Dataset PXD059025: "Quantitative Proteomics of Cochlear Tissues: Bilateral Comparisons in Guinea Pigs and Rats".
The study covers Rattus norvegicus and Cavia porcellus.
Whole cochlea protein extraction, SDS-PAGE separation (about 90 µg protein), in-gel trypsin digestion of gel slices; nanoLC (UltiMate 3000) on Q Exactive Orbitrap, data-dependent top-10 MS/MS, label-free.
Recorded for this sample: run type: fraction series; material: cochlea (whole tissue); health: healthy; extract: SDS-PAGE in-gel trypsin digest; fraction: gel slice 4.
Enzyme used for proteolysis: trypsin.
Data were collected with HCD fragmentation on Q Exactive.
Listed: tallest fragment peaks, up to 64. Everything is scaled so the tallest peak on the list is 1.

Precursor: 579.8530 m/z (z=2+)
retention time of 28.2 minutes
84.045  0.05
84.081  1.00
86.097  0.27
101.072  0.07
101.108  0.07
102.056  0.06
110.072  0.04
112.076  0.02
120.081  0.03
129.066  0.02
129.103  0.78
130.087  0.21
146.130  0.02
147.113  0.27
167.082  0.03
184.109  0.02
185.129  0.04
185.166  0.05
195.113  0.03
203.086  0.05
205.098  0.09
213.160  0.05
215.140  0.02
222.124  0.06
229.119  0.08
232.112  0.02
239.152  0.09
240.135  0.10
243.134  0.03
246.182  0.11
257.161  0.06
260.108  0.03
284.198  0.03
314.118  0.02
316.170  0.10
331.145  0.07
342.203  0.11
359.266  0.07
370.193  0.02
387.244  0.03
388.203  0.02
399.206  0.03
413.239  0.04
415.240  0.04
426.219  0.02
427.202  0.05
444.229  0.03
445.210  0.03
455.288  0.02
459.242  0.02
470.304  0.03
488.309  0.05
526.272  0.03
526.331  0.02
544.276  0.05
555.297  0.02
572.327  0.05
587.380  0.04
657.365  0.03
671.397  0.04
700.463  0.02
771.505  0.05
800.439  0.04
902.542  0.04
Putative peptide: KQMALVELVK (high)
Mods: none; Chemical formula: C52H95N13O14S; Monoisotopic mass: 1157.6842 Da; Mass error: +6.2 ppm; Share of listed intensity explained: 80%; Bonds covered: 8 of 9; Taxon: Cavia porcellus; Neutral mass: 1157.691 Da; Order not fixed by the main ion series: K1-Q2
Fragment ions: imm. K-NH3 at 84.081, y1-H2O at 129.103, imm. L/I at 86.097, y1 at 147.113, y1-NH3 at 130.087, y2 at 246.182, LVE internal at 342.203, b2-NH3 at 240.135, MAL internal at 316.170, b2-H2O at 239.152, imm. Q at 101.072, y3 at 359.266, QMA internal at 331.145, a1 at 101.108, b2 at 257.161, imm. E at 102.056, b5 at 572.327, imm. E-H2O at 84.045, y4 at 488.309, y7 at 771.505, b7 at 800.439, ALVE internal at 413.239, y5 at 587.380, y8 at 902.542, b6 at 671.397, MALV internal at 415.240, QMAL internal at 444.229, ALV internal at 284.198, y4-H2O at 470.304, LVEL internal at 455.288, y6 at 700.463, b5-NH3 at 555.297, b3-H2O at 370.193, b3 at 388.203, b4 at 459.242